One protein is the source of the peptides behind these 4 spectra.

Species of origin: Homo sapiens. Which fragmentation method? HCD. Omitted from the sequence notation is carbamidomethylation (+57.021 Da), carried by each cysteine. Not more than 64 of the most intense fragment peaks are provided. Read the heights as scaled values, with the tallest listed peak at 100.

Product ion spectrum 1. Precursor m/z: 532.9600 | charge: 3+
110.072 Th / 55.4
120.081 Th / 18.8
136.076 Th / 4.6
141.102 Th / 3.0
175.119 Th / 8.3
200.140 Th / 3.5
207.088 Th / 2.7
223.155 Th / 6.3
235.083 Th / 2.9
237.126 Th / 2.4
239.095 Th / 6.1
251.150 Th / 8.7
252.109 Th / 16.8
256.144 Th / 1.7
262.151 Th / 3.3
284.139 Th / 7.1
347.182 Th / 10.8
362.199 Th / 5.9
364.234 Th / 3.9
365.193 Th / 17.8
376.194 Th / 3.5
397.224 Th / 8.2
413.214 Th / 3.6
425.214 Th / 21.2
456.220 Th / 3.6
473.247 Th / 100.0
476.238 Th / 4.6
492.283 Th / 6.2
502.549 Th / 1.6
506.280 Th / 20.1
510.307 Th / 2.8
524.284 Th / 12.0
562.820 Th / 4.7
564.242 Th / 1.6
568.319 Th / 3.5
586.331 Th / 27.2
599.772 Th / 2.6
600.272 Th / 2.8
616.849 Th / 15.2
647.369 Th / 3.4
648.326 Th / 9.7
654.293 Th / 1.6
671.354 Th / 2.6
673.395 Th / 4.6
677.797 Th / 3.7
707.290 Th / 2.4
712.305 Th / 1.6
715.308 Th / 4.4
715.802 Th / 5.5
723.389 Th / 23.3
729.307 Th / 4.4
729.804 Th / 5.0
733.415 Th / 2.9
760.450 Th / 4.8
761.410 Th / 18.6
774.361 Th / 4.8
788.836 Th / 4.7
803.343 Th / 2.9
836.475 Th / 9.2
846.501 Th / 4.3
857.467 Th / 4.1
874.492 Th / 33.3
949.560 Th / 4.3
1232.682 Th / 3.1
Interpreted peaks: 110.072 imm. H; 175.119 y1; 223.155 int(LH-CO); 235.083 b2-NH3; 237.126 y5^2; 251.150 int(LH); 252.109 b2; 256.144 int(PW-CO); 284.139 int(PW); 347.182 b3-H2O; 362.199 y7^2; 364.234 int(LLH); 365.193 b3; 376.194 y4; 397.224 int(IPW); 456.220 y5-NH3; 473.247 y5; 506.280 b8^2; 510.307 int(IPWL); 562.820 b9^2; 568.319 y10^2; 586.331 y6; 616.849 y11^2; 647.369 int(PWLLH); 648.326 b5; 673.395 y12^2; 723.389 y7; 733.415 a6; 760.450 int(PWLLHL); 761.410 b6; 836.475 y8; 846.501 a7; 857.467 b7-NH3; 874.492 b7; 949.560 y9; 1232.682 y11
Candidate: HNIPWLLHLPGSGR - 0.90

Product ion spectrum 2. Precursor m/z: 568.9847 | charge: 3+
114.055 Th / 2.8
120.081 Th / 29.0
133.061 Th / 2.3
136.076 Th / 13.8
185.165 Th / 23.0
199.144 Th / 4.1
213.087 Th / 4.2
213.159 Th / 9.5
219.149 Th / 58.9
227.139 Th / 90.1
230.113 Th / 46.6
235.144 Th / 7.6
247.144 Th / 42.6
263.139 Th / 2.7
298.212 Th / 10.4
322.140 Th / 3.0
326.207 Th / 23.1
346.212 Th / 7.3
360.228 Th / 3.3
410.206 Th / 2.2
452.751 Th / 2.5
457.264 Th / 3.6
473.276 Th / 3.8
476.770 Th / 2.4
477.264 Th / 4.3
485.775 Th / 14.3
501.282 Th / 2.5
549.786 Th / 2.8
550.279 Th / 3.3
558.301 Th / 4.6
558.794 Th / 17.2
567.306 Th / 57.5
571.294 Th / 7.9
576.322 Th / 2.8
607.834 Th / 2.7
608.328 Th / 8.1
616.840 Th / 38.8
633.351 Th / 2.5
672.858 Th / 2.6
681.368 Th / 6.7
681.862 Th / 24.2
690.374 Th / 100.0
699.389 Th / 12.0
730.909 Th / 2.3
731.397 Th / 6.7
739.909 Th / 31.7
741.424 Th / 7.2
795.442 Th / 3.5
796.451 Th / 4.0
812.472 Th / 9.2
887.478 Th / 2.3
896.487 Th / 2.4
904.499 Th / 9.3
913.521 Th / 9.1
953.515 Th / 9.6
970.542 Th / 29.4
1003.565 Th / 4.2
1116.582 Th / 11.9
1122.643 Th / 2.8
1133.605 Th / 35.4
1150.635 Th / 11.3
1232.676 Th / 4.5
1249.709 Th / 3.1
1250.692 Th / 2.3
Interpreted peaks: 114.055 b1; 120.081 imm. F; 133.061 y1; 136.076 imm. Y; 185.165 int(LV-CO); 199.144 a2; 213.087 y2-NH3; 213.159 int(LV); 219.149 int(VF-CO); 227.139 b2; 230.113 y2; 235.144 int(VY-CO); 247.144 int(VF); 263.139 int(VY); 298.212 a3; 322.140 int(YGT); 326.207 b3; 346.212 int(VFV); 360.228 int(LVF); 410.206 int(FVY); 457.264 y8^2; 473.276 b4; 476.770 y9-H2O^2; 477.264 y9-NH3^2; 485.775 y9^2; 558.301 y10-H2O^2; 558.794 y10-NH3^2; 567.306 y10^2; 571.294 y5; 607.834 y11-H2O^2; 608.328 y11-NH3^2; 616.840 y11^2; 681.368 y12-H2O^2; 681.862 y12-NH3^2; 690.374 y12^2; 699.389 y6; 730.909 y13-H2O^2; 731.397 y13-NH3^2; 739.909 y13^2; 795.442 y7-NH3; 796.451 y14^2; 812.472 y7; 896.487 y8-NH3; 913.521 y8; 953.515 y9-NH3; 970.542 y9; 1116.582 y10-NH3; 1133.605 y10; 1232.676 y11
Candidate: [+42.0106]-ALVFVYGTLKRGQPN - 0.99

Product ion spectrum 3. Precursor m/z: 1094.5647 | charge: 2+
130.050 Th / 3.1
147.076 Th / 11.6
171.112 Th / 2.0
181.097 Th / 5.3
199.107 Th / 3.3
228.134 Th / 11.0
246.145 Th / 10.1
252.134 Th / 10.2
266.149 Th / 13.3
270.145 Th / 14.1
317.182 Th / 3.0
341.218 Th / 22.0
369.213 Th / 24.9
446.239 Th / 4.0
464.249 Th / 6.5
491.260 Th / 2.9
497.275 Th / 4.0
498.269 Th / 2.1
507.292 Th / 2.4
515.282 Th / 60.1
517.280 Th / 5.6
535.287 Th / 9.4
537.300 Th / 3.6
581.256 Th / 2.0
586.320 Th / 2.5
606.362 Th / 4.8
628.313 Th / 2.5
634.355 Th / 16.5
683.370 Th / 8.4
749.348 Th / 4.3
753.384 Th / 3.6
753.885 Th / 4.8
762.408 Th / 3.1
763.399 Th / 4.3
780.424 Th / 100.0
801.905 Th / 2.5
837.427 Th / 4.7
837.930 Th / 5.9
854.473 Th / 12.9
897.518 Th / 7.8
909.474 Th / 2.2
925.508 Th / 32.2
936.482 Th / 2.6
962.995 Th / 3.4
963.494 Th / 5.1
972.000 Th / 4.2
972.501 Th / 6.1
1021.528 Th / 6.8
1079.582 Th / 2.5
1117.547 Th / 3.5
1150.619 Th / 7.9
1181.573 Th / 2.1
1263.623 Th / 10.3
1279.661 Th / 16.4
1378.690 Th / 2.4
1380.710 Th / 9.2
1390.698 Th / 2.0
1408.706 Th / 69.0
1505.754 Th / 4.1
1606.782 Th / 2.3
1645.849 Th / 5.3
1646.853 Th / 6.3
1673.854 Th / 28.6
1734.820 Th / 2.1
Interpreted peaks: 130.050 y1-NH3; 147.076 y1; 171.112 int(AV); 181.097 int(PT-H2O); 199.107 int(PT); 228.134 b2; 246.145 y2; 252.134 int(APT-H2O); 266.149 int(PPA); 270.145 int(APT); 317.182 y3; 341.218 b3; 369.213 int(PTAV); 464.249 int(PPAPT); 497.275 y5-H2O; 515.282 y5; 535.287 int(PPAPTA); 537.300 int(PAPTAV); 581.256 int(PGAEEP); 586.320 y6; 683.370 y7; 753.384 b14^2; 753.885 b14^2 13C; 762.408 y8-H2O; 763.399 y8-NH3; 780.424 y8; 801.905 b15^2; 837.427 b16^2; 837.930 b16^2 13C; 854.473 b7; 897.518 a8; 909.474 y9; 925.508 b8; 936.482 b18^2; 962.995 b19-H2O^2; 963.494 b19-H2O^2 13C; 972.000 b19^2; 972.501 b19^2 13C; 1021.528 b20^2; 1079.582 b10; 1150.619 b11; 1263.623 y13; 1279.661 b12; 1380.710 a13; 1390.698 b13-H2O; 1408.706 b13; 1505.754 b14; 1645.849 a16; 1646.853 a16 13C; 1673.854 b16; 1734.820 y17
Candidate: VQLLEDRAPGAEEPPAPTAVQ - 0.99

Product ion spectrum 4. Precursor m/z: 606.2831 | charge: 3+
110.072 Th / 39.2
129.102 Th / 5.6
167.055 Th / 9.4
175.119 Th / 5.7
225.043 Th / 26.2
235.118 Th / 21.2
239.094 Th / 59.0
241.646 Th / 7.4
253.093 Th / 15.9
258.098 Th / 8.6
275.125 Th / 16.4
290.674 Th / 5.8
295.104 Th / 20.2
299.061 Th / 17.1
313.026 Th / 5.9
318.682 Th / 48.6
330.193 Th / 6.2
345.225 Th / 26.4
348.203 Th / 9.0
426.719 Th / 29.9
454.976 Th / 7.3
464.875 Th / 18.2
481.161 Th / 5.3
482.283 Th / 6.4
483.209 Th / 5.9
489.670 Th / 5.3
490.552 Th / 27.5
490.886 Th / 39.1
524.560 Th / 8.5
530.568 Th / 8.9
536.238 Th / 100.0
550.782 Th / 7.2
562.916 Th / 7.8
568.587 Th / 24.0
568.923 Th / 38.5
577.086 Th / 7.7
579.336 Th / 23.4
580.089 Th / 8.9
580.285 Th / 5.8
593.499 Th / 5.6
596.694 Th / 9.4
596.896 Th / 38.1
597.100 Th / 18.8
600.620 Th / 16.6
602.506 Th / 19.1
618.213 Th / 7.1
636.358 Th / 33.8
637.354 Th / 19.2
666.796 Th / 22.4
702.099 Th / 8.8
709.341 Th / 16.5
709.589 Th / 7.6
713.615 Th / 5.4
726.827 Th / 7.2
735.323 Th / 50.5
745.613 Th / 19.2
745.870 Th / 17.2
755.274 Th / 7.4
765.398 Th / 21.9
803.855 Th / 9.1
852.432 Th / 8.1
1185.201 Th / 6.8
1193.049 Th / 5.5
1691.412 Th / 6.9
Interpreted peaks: 110.072 imm. H; 175.119 y1; 241.646 y4^2; 318.682 y6^2; 330.193 b3-H2O; 345.225 y3; 348.203 b3; 426.719 y8^2; 482.283 y4; 483.209 b8^2; 490.552 y13^3; 490.886 y13^3 13C; 536.238 y14^3; 568.587 y15^3; 568.923 y15^3 13C; 579.336 y5; 636.358 y6; 666.796 y12^2; 735.323 y13^2; 765.398 y7; 803.855 y14^2; 852.432 y8
Candidate: LPHHDSYDSEGPHGLR - 0.99

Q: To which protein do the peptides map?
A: Gamma-glutamylaminecyclotransferase (GGACT, Q9BVM4).

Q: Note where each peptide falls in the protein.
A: ALVFVYGTLKRGQPN (2-16), HNIPWLLHLPGSGR (48-61), VQLLEDRAPGAEEPPAPTAVQ (95-115), LPHHDSYDSEGPHGLR (131-146).

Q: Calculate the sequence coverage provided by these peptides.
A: Of 153 residues, they cover 66 (43%).